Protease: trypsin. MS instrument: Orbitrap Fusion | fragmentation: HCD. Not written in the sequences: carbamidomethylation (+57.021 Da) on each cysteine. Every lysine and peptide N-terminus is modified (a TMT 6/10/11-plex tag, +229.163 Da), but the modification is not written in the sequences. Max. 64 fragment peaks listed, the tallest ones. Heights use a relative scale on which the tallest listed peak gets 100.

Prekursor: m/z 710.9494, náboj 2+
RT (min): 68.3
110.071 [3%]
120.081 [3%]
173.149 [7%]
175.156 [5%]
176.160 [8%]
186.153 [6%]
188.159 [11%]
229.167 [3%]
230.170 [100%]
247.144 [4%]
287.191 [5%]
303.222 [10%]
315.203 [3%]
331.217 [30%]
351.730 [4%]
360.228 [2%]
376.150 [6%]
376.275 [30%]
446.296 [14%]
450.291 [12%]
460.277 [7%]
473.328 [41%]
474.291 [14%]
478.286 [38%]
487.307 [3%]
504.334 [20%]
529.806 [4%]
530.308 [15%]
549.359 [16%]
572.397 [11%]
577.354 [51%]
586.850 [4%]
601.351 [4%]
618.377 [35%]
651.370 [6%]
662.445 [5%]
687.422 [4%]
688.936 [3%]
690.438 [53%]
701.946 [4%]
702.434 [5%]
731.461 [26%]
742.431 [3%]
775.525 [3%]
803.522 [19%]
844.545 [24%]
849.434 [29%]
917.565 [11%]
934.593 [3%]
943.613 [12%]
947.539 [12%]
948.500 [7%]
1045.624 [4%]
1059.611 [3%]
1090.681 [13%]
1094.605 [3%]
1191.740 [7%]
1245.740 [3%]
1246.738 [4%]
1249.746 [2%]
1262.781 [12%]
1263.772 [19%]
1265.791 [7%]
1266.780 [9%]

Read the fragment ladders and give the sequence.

At charge 2+, a precursor m/z of 710.9494 gives a neutral mass of 1419.884 Da.

With water plus a proton (19.018) as the starting point, the y ladder from the C-terminus reads:
y1 376.275: +357.257 = K(+229.16)
y2 504.334: +128.059 = Q
y3 618.377: +114.043 = N
y4 731.461: +113.084 = L/I
y5 844.545: +113.084 = L/I
y6 943.613: +99.068 = V
y7 1090.681: +147.068 = F
Step from the last y ion to MH+: 330.21 = T with the terminal +229.16

b ions in order from the N-terminus, measured from a proton (1.007):
b1 331.217: +330.210 = T with the terminal +229.16
b2 478.286: +147.069 = F
b3 577.354: +99.068 = V
b4 690.438: +113.084 = L/I
b5 803.522: +113.084 = L/I
b6 917.565: +114.043 = N
b7 1045.624: +128.059 = Q
From: last b ion; to: whole peptide (MH+ - H2O); difference: 357.26 = K(+229.16)

It matches TFVLINQK, which is 1419.886 Da by calculation. The masses do not tell L from I, so that choice is not read from the ladders.

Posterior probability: 99%
Assignments: 230.17 cleaved tag, 690.44 b4, 577.35 b3, 478.29 b2, 618.38 y3, 376.28 y1, 331.22 b1, 731.46 y4, 844.55 y5, 504.33 y2, 803.52 b5, 549.36 a3, 1090.68 y7, 943.61 y6, 450.29 a2, 917.57 b6, 303.22 a1, 460.28 b2-18, 662.45 a4, 702.43 parent-17^2+, 1045.62 b7, 247.14 internal FV, 601.35 y3-17, 701.95 parent-18^2+, 120.08 imm. F, 487.31 y2-17, 775.53 a5, 360.23 internal FVL